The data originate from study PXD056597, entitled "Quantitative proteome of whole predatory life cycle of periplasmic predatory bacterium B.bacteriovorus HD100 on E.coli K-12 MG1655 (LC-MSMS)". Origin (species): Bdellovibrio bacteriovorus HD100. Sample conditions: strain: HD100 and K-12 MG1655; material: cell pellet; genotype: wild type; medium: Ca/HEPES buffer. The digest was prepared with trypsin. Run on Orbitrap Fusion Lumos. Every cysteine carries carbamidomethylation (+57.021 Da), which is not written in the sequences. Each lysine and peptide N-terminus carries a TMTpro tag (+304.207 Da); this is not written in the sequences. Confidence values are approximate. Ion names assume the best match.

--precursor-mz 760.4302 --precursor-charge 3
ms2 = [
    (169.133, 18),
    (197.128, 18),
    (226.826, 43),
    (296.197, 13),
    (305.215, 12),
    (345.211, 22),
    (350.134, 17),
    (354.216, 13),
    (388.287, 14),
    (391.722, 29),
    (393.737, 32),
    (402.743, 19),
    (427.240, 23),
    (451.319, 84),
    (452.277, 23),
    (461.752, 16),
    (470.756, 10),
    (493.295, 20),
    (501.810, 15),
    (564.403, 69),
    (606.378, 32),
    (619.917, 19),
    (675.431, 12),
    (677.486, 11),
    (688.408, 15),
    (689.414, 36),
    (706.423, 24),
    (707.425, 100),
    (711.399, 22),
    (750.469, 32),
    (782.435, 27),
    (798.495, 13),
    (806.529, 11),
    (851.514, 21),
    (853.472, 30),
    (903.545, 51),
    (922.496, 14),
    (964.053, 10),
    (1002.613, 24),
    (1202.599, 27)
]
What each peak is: 305.22 -> whole tag | 350.13 -> SFD internal | 451.32 -> y1 | 564.40 -> y2 | 675.43 -> y3-18 | 711.40 -> b4 | 750.47 -> y4 | 782.44 -> b5 | 851.51 -> y5 | 853.47 -> b6 | 922.50 -> b7-18 | 1202.60 -> b9
Assignment: TGTFAASFDLLTGELK
Posterior probability: 0.99
Modifications: only the fixed ones; Elemental formula: C92[13C]14H169N19[15N]4O31; Calculated monoisotopic mass: 2278.2706 Da; Mass error: -0.8 ppm; Bonds covered: 8 of 15; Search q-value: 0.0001; Species: Bdellovibrio bacteriovorus; Precursor neutral mass: 2278.269 Da; Order not fixed by the main ion series: T1-F4, S7-D9, G13-E14